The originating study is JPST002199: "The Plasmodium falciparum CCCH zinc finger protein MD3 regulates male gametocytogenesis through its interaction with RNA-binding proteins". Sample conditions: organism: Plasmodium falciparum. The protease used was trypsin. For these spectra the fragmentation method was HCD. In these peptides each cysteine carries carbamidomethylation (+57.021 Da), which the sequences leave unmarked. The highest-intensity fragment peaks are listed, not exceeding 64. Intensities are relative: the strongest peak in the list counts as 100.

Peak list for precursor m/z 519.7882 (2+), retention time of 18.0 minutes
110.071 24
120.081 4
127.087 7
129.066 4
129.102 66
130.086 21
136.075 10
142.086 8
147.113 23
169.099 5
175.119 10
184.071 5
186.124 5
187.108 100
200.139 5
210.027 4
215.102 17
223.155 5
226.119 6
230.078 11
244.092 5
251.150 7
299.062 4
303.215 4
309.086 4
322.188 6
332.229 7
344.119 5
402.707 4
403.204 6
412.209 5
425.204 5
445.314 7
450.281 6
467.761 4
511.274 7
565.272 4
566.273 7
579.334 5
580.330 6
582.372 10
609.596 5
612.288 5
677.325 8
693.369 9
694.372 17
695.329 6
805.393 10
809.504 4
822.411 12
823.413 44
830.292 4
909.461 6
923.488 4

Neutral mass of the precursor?
That works out to 1037.562 Da: (m/z − 1.00728) × 2.

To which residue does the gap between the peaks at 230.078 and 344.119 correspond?
A gap of 114.041 fits asparagine (N), residue mass 114.043.

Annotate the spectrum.
147.113 y1 +K; 332.229 y3 +GK; 445.314 y4 +L; 582.372 y5 +H; 809.504 y7 +NL; 230.078 b2 +ND; 344.119 b3 +N; 129.102 y1-H2O; 130.086 y1-NH3; 511.274 precursor-NH3^2+; 110.071 immonium H

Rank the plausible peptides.
NDNLHLGKK - confident

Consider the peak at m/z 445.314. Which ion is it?
m/z 445.314: y4, the last 4 residues (LGKK), charge 1+.